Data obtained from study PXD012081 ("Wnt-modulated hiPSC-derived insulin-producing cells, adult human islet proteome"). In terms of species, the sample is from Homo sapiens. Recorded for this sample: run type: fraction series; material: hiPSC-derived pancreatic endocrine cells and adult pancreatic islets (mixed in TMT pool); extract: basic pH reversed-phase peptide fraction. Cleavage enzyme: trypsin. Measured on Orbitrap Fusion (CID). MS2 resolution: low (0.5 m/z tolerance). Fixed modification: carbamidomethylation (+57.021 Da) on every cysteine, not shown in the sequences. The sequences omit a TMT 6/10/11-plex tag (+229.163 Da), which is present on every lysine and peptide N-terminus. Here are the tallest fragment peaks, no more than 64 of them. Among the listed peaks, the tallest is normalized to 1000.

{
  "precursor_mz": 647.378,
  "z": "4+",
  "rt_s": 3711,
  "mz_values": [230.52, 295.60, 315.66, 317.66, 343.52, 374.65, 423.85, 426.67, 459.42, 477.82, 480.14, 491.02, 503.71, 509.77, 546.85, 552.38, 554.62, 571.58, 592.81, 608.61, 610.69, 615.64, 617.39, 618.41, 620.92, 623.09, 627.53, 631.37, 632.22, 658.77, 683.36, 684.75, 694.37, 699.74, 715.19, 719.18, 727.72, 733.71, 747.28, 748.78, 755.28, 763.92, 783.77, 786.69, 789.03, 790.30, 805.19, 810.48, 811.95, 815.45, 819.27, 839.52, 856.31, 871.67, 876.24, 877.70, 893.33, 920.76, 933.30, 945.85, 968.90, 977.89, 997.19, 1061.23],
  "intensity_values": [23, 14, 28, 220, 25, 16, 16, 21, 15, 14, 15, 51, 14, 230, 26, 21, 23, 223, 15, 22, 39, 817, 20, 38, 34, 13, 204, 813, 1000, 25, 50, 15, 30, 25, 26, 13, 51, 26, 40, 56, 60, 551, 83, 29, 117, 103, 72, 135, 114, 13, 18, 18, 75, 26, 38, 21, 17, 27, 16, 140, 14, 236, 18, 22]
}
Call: IM[Oxidation]QEEGQPLKLPDTKR - very high, 99%
Elemental formula: C105[13C]12H199N26[15N]3O33S
Theoretical neutral mass: 2585.4819 Da
Taxon: Homo sapiens
Order not shown by the fragments: I1-Q3, G6-Q7, L9-L11, P12-D13, T14-R16
Marked peaks:
* 317.66 = y3(2+)
* 509.77 = y9(3+)
* 618.41 = b3
* 627.53 = b9-H2O(2+)
* 715.19 = y8(2+)
* 747.28 = b4
* 763.92 = y9(2+)
* 856.31 = y11(2+)
* 871.67 = b11(2+)
* 977.89 = b13(2+)